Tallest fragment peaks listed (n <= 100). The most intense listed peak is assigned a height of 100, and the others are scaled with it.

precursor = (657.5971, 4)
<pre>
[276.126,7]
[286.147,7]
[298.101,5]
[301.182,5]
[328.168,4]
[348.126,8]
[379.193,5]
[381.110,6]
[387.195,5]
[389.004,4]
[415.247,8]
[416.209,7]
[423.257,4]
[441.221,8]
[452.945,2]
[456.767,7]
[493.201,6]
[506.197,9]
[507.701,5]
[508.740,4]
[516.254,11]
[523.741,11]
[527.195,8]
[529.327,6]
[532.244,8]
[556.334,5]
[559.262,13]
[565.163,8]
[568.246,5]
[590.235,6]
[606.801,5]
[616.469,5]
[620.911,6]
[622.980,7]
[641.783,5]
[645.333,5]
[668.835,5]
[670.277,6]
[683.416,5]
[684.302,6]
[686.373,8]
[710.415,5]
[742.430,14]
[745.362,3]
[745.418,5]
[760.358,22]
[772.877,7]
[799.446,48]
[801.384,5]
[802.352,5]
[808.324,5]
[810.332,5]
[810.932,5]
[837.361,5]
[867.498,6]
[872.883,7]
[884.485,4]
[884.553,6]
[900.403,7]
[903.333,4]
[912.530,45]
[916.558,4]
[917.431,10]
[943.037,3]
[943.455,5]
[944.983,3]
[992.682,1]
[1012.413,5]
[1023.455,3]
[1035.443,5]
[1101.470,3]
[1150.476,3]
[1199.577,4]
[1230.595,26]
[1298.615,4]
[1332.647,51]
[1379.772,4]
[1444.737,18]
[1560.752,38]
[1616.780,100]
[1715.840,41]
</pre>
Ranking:
1) MREVLLGIVGDLTIAESNC(cam)PRGAR, 0.90
Formula: C110H191N35O35S2
Calculated monoisotopic mass: 2626.3683 Da
Mass error: -3.4 ppm
Intensity explained: 46%
Taxon: Mus musculus
Neutral mass: 2626.359 Da
Order taken from the database: M1-V4, G10-D11, L12-T13, S17-C19, P20-R24
Ions assigned: 286.147 [y3-NH3] | 456.767 [b8²⁺] | 516.254 [b4] | 523.741 [y9²⁺] | 556.334 [y5] | 559.262 [y10²⁺] | 606.801 [y11-H2O²⁺] | 742.430 [b6] | 799.446 [b7] | 900.403 [y8-NH3] | 912.530 [b8] | 917.431 [y8] | 1230.595 [y11] | 1379.772 [b13-H2O] | 1444.737 [y13] | 1616.780 [y15] | 1715.840 [y16]

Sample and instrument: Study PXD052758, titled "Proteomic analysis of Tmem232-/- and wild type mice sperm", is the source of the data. Material from Mus musculus was analysed. The sample: material: sperm from caudal epididymis; time: 8 weeks old; multiplexed genotypes: Tmem232 knockout and wild type. Protease used: trypsin. For these measurements the instrument was timsTOF Pro. The software merged each recognised isotope cluster into one peak at charge 1.